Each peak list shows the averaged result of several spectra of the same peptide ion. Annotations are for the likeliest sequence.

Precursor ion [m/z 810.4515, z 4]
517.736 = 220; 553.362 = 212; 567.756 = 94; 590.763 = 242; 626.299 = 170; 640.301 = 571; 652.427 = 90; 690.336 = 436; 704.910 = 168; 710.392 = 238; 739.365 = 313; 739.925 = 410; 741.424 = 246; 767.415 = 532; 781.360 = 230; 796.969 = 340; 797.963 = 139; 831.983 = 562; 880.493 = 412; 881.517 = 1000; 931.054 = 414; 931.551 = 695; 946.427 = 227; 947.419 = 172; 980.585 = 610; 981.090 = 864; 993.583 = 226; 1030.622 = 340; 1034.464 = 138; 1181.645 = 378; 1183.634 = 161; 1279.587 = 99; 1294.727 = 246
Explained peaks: 710.392 y5, 767.415 y6 +G, 880.493 y7 +L, 993.583 y8 +L, 1181.645 y10 +GM, 1294.727 y11 +L, 739.925 y13++ +AL, 831.983 y15++ +AI, 881.517 y16++ +V, 931.054 y17++ +V, 980.585 y18++ +V, 946.427 b9, 590.763 b11++ +SF, 1279.587 b12 +V, 640.301 b12++, 739.365 b14++ +VV, 781.360 b8-H2O, 931.551 y17++ M+1, 947.419 b9 M+1, 981.090 y18++ M+1
Ranking: {"EANKQNGGFSFVVVVAIALLGMLLGYIMKR": "90%"}
Monoisotopic mass: 3237.7770 Da | Cleavages seen: 13 of 29 | Residues whose order the peaks leave open: E1-F9, S10-F11, A16-I17, A18-L19, G21-M22, Y26-R30

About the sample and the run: The sample originates from Zea mays. The spectra were recorded with CID fragmentation.